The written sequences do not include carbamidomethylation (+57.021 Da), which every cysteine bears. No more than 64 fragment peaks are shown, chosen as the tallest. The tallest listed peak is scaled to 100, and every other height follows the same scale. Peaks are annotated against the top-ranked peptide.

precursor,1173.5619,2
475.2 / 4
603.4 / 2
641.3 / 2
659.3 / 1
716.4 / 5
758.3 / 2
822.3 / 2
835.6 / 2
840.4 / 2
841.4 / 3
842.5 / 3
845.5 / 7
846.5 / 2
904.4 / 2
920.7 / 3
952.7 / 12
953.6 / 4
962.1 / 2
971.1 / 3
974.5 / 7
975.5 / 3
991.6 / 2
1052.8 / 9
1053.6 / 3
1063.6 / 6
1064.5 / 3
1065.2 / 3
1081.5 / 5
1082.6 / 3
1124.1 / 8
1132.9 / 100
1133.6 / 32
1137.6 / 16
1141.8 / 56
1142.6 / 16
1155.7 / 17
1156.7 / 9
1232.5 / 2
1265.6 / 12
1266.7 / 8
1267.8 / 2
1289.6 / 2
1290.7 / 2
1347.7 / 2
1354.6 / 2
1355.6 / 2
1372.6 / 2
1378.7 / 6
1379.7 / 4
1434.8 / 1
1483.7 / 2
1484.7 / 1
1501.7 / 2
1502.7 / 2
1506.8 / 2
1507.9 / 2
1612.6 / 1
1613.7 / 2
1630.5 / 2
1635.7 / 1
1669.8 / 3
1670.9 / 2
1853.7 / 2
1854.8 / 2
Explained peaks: y5 (475.2) | y6 (603.4) | y7 (716.4) | b7-H2O (822.3) | b7 (840.4) | y8 (845.5) | y8 M+1 (846.5) | y16^2 (952.7) | y9 (974.5) | y9 M+1 (975.5) | y18^2 (1052.8) | b9 (1081.5) | b9 M+1 (1082.6) | y10 (1137.6) | y11 (1265.6) | y11 M+1 (1266.7) | b11-H2O (1354.6) | b11-NH3 (1355.6) | b11 (1372.6) | y12 (1378.7) | y12 M+1 (1379.7) | b12-H2O (1483.7) | b12 (1501.7) | b12 M+1 (1502.7) | y13 (1506.8) | y13 M+1 (1507.9) | b13-NH3 (1613.7) | y14 (1669.8) | y14 M+1 (1670.9)
Rank 1: [Acetyl]-AEAESM[Oxidation]YQIKYEELQSLAGK (prob. 85%)
Modifications: acetylation on the N-terminus and oxidation on M6 | Molecular formula: C102H160N24O37S | Calculated mass: 2345.1097 Da | Precursor error: -0.2 ppm | Explained intensity: 30% | Bonds covered: 12 of 19 | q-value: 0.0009 | Species: Homo sapiens | Order not fixed by the main ion series: A1-E2, A3-E4, S5-M6, S16-K20

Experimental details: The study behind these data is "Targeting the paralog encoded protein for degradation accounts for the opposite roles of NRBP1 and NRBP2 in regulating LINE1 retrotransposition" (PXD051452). The analysed material came from Homo sapiens. Recorded for this sample: strain: MCF-7; material: cells; extract: immunoprecipitate, in-gel trypsin digest. enzyme=trypsin. Low-resolution MS/MS; allow 0.5 m/z on fragment masses.